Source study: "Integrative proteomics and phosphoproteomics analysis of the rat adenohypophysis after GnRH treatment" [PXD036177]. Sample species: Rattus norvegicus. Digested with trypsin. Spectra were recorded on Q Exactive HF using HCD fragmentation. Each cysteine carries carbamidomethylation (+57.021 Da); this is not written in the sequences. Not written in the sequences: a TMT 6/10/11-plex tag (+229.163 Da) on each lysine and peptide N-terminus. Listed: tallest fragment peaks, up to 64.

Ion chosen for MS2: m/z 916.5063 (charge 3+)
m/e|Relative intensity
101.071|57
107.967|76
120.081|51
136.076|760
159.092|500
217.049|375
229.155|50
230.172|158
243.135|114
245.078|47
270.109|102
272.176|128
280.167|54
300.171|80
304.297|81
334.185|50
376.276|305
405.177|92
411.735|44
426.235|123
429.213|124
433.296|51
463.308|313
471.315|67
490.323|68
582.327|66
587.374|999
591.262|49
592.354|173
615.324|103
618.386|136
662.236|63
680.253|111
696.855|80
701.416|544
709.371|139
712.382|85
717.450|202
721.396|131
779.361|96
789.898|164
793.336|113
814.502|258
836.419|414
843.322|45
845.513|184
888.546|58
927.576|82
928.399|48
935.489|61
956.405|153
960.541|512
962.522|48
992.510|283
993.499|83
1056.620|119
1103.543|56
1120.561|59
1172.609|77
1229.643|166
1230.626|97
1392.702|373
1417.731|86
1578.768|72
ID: GLAFVQDPDGYWIEILNPNK (confidence 90%)
Molecular formula: C123[13C]8H197N27[15N]2O35 | Precursor mass error: +8.5 ppm | Matched intensity: 60% | Bond coverage: 16 of 19 | Organism: Rattus norvegicus | Measured neutral mass: 2746.497 Da | Order taken from the database: G1-A3, P8-D9
What each peak is:
immonium Q: 101.071
immonium F: 120.081
immonium Y: 136.076
immonium W: 159.092
whole tag: 230.172
int(IE): 243.135
int(PDG): 270.109
int(WI-28): 272.176
int(WI): 300.171
y1: 376.276
int(WIE): 429.213
b3: 471.315
y2: 490.323
y3: 587.374
b4: 618.386
y4: 701.416
b5: 717.450
y5: 814.502
b6: 845.513
y6: 927.576
b7: 960.541
y7: 1056.620
b9: 1172.609
b10: 1229.643
b11: 1392.702
b12: 1578.768